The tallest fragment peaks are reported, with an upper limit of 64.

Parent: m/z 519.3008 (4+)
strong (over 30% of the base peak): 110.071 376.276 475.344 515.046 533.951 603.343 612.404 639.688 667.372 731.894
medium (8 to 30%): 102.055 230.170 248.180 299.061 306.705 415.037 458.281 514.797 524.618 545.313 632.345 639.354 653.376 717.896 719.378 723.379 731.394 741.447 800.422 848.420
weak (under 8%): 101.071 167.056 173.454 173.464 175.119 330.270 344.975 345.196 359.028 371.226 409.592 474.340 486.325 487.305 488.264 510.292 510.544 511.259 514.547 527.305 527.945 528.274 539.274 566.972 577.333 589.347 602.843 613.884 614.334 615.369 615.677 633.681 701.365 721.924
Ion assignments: 376.276 = y1 +K[TMT6plex]; 475.344 = y2 +V; 612.404 = y3 +H; 306.705 = y3^2; 741.447 = y4 +E; 371.226 = y4^2; 613.884 = y6^2 +K[TMT6plex]Q; 409.592 = y6^3; 721.924 = y8^2 +SE; 577.333 = y11^3 +LSS; 345.196 = b1 +[TMT6plex]-D; 458.281 = b2 +L; 545.313 = b3 +S; 632.345 = b4 +S; 719.378 = b5 +S; 848.420 = b6 +E; 603.343 = b7^2 +K[TMT6plex]; 667.372 = b8^2 +Q; 731.894 = b9^2 +E; 800.422 = b10^2 +H; 533.951 = b10^3; 566.972 = b11^3 +V; 527.305 = b3-H2O; 614.334 = b4-H2O; 701.365 = b5-H2O; 723.379 = b9-NH3^2; 514.797 = precursor-H2O^4; 515.046 = precursor-NH3^4; 486.325 = int. K[TMT6plex]Q; 487.305 = int. EK[TMT6plex]; 615.369 = int. EK[TMT6plex]Q; 101.071 = imm(Q); 102.055 = imm(E); 110.071 = imm(H); 230.170 = cleaved tag
Best candidate: [TMT6plex]-DLSSSEK[TMT6plex]QEHVK[TMT6plex] (prob. 0.99)
Chemical formula: C81[13C]12H155N20[15N]3O29
Calculated mass: 2073.1675 Da
Cleavages seen: 11 of 11
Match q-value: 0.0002
Species: Homo sapiens
Observed mass: 2073.174 Da

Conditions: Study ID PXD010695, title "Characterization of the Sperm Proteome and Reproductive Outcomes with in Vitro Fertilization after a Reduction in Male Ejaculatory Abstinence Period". Source species: Homo sapiens. Sample conditions: material: sperm from semen; clinical group: normal. Peptides were produced with trypsin as the protease. The instrument was Orbitrap Fusion, and the fragmentation method was HCD.